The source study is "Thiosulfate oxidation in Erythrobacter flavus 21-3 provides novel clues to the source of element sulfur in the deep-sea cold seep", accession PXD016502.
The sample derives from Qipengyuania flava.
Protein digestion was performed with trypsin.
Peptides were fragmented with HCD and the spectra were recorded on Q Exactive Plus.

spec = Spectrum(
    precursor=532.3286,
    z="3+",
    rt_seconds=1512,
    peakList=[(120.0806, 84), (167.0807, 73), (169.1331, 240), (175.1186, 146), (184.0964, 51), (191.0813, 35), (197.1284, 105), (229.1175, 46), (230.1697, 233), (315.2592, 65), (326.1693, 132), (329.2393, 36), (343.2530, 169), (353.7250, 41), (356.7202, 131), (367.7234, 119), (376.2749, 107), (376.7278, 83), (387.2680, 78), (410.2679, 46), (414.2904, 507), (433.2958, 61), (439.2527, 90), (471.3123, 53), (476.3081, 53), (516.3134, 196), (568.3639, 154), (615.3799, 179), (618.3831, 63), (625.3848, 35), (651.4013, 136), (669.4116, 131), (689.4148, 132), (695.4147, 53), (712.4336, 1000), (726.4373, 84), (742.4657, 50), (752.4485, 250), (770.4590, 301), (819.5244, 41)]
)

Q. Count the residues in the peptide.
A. 13 residues long.

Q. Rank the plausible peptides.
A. [+229.1629]-IAPGTTIPVELVR
Assignment confidence: 0.99

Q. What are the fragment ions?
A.
712.43	y6
414.29	b2
770.46	b6
752.45	b6-H2O
169.13	int. PV-CO
230.17	tag ion
516.31	y4
615.38	y5
343.25	b1
568.36	b4
175.12	y1
651.40	b5-H2O
326.17	int. PVE
356.72	y6^2+
669.41	b5
197.13	int. PV
439.25	int. IPVE
387.27	y3
315.26	a1
742.47	a6
229.12	int. VE

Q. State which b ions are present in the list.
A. b1, b2, b4, b5 and b6.

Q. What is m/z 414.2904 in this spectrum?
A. It is b2 at m/z 414.2904: the first 2 residues (IA), charge 1+.

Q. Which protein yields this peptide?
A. Probable periplasmic serine endoprotease DegP-like (D0Y83_15700, A0A5P6NFQ4), residues 356 to 368; the same sequence is also encoded elsewhere (other genes: 1).